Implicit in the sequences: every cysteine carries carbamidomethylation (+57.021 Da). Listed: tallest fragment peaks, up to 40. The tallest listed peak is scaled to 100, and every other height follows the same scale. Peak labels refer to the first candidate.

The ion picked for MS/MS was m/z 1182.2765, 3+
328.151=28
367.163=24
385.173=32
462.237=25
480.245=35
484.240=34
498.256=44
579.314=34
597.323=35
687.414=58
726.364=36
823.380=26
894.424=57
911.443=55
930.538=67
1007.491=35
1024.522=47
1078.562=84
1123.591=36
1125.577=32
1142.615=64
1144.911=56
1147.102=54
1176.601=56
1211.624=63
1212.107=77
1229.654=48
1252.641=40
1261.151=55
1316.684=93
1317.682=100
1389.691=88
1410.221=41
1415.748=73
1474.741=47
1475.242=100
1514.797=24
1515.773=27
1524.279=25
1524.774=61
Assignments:
687.414  y6
930.538  y8 +KD
1142.615  y10 +PD
1229.654  y11 +S
1316.684  y12 +S
1415.748  y13 +V
1514.797  y14 +V
1078.562  y21^2
1147.102  y22^2 +H
1211.624  y23^2 +E
1261.151  y24^2 +V
1317.682  y25^2 +L
1410.221  y27^2 +NA
1474.741  y28^2 +E
1524.279  y29^2 +V
498.256  b5
597.323  b6 +V
726.364  b7 +E
911.443  b9 +NA
1024.522  b10 +L
1123.591  b11 +V
1252.641  b12 +E
1389.691  b13 +H
1125.577  y10-17
1515.773  y29-17^2
480.245  b5-18
579.314  b6-18
823.380  b8-17
894.424  b9-17
1007.491  b10-17
1176.601  p-17^3
328.151  int(PTE)
385.173  int(GPTE)
484.240  int(PAVSE)
1475.242  y28^2 iso1
1524.774  y29^2 iso1
Peptide call: IGPTEVENALVEHPAVSESAVVSSPDKDRGEVVK
Assignment confidence: highly likely, 90%
Competing matches: none
Modified residues: none
Calculated monoisotopic mass: 3543.8057 Da
Explained intensity: 91%
Bond coverage: 15 of 33
Stretches of unproven order: I1-E5, N8-A9, P14-A20, P25-D26, K27-D28, R29-K34

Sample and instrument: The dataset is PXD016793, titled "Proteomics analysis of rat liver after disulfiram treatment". Species sampled: Rattus norvegicus. The sample: strain: Sprague-Dawley; material: liver; treatment: disulfiram; dose: 100 mg/kg body weight; medium: standard diet; time: 12 weeks. The digest was prepared with trypsin. Fragmentation by HCD; spectra measured on Q Exactive.